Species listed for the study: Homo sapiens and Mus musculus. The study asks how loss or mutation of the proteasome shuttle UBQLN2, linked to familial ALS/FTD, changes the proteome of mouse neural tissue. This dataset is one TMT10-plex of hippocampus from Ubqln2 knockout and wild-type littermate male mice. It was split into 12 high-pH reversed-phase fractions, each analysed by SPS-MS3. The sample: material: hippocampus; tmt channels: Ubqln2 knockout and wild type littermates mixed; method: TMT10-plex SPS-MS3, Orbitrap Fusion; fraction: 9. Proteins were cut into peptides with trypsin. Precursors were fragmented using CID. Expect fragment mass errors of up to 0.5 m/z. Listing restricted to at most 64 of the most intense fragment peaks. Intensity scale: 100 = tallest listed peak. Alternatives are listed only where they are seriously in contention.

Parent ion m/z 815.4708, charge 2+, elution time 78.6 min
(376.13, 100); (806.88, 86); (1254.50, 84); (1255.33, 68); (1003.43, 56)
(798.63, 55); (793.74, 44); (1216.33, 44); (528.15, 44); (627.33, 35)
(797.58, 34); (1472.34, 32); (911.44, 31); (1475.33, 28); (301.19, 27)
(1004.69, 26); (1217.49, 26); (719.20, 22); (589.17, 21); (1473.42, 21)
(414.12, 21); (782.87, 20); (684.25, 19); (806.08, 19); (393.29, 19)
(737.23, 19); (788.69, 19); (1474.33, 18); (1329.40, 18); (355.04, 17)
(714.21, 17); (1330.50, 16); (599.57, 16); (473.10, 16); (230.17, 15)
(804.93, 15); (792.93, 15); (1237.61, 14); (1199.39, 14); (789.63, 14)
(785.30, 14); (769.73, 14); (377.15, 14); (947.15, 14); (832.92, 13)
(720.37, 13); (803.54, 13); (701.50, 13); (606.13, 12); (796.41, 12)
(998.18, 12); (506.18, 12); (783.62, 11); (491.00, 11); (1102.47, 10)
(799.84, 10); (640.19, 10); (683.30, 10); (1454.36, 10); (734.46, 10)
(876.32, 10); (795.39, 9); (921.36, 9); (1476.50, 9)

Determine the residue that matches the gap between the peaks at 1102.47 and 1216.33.
The interval measures 113.86 and matches asparagine (N), residue mass 114.04.

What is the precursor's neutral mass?
Computed: 1628.927 Da. Method: (m/z − 1.00728) × 2.

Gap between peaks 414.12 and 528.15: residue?
With a residue mass of 114.04, asparagine (N) matches the gap of 114.03.

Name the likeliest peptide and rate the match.
(+229.16)-AINVGNINNDK(+229.16)
Est. probability: 99%

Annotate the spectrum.
y1 376.13; b10 1254.50; b10 isotope 1255.33; y7 1003.43; y9 1216.33; b3 528.15; b4 627.33; b7 911.44; b1 301.19; y9 isotope 1217.49; y4 719.20; b2 414.12; b5 684.25; y1 isotope 377.15; y4 isotope 720.37; y8 1102.47

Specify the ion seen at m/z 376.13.
At m/z 376.13: y1, corresponding to the last residue (K), charge 1+.